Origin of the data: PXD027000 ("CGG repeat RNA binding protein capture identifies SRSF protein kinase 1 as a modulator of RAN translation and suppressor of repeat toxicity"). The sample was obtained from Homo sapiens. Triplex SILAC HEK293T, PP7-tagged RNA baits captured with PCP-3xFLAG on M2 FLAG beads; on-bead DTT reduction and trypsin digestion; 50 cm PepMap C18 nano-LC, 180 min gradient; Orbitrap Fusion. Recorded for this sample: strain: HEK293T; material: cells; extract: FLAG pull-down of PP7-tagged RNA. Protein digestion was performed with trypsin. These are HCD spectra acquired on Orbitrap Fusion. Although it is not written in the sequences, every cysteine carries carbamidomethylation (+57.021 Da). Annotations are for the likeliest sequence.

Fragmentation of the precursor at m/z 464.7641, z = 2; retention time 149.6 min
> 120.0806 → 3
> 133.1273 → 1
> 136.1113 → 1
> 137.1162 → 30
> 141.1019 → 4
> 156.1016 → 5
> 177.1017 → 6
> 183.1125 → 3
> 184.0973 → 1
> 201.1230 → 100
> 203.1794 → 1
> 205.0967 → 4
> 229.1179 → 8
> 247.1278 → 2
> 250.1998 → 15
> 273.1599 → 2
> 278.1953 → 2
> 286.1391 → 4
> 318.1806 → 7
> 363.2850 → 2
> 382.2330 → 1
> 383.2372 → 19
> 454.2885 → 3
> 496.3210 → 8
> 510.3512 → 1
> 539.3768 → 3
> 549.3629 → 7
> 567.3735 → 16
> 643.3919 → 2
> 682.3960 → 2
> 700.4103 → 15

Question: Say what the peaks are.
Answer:
247.13 y(2)+
383.24 y(3)+
496.32 y(4)+
643.39 y(5)+
700.41 y(6)+
229.12 b(2)+
286.14 b(3)+
682.40 b(6)+
201.12 a(2)+
177.10 internal-GF-CO
205.10 internal-GF
250.20 internal-IK[+8.0142]
318.18 internal-IGF
363.29 internal-IK[+8.0142]L
454.29 internal-GFIK[+8.0142]
510.35 internal-FIK[+8.0142]L
120.08 immonium F

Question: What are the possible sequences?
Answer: DIGFIK[+8.0142]LD 0.99

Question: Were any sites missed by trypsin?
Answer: No site was missed.

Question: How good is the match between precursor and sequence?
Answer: m/z (calc) = 464.7651; error = -2.2 ppm.

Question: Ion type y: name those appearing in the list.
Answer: y2, y3, y4, y5 and y6.